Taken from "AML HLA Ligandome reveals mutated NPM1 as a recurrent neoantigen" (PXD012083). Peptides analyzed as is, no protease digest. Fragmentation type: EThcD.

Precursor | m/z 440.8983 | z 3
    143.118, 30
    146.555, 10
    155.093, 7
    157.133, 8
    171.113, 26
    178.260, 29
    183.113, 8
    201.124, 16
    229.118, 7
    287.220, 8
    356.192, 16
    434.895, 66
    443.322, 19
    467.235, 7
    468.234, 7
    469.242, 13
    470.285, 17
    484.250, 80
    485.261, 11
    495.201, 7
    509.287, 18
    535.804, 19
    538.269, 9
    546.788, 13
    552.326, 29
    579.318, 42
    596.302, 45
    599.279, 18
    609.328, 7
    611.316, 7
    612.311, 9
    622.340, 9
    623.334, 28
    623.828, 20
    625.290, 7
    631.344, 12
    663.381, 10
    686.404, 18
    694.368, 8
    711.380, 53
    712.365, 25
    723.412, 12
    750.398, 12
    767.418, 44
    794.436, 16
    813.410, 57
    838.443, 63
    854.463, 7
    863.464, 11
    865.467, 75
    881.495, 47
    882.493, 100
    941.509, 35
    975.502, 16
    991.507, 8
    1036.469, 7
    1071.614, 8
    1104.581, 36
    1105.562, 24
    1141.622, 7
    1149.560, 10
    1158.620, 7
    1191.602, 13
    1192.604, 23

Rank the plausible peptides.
{"EVTHDITKYSK": "almost certain"}

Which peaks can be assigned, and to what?
854.463 is y7, 546.788 is y9^2+, 509.287 is z4, 723.412 is z6, 838.443 is z7, 975.502 is z8, 229.118 is b2, 484.250 is c4, 599.279 is c5, 712.365 is c6, 813.410 is c7, 941.509 is c8, 1104.581 is c9, 1191.602 is c10, 596.302 is c10^2+, 609.328 is y5-NH3, 538.269 is y9-NH3^2+, 201.124 is a2, 434.895 is parent-H2O^3+

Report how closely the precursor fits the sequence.
Theoretical m/z 440.8980; mass error +0.7 ppm.

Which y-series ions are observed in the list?
y7 and y9.

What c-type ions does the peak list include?
c4, c5, c6, c7, c8, c9 and c10.

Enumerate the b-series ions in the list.
b2.